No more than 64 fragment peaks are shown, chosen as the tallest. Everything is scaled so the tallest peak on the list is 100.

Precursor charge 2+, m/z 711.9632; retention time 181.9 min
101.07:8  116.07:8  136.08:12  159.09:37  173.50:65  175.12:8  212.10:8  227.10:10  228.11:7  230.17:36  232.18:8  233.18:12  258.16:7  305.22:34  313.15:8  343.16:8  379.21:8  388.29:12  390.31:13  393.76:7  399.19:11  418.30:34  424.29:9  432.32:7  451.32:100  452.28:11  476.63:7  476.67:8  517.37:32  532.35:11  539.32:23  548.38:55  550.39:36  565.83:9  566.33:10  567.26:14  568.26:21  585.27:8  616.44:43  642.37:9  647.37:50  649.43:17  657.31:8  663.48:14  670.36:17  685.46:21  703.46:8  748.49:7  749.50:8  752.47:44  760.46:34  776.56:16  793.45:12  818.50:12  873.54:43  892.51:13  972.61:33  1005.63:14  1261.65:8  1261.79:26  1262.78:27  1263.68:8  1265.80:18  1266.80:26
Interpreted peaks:
305.22 intact tag
390.31 a1
418.30 b1
451.32 y1
532.35 b2
550.39 y2
647.37 b3
663.48 y3
703.46 p-NH3++
760.46 b4
776.56 y4
873.54 b5
972.61 b6
1005.63 y6
Best hit: (tmtpro)-LNDLLVK(tmtpro) - high
Modifications: a TMTpro tag on the N-terminus and a TMTpro tag on K7 | Theoretical neutral mass: 1421.9103 Da | Matched intensity: 35%

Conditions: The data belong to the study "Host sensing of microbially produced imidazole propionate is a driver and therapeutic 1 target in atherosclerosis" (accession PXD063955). Material from Mus musculus was analysed. Digested with trypsin. Spectra from Orbitrap Fusion, fragmentation method HCD.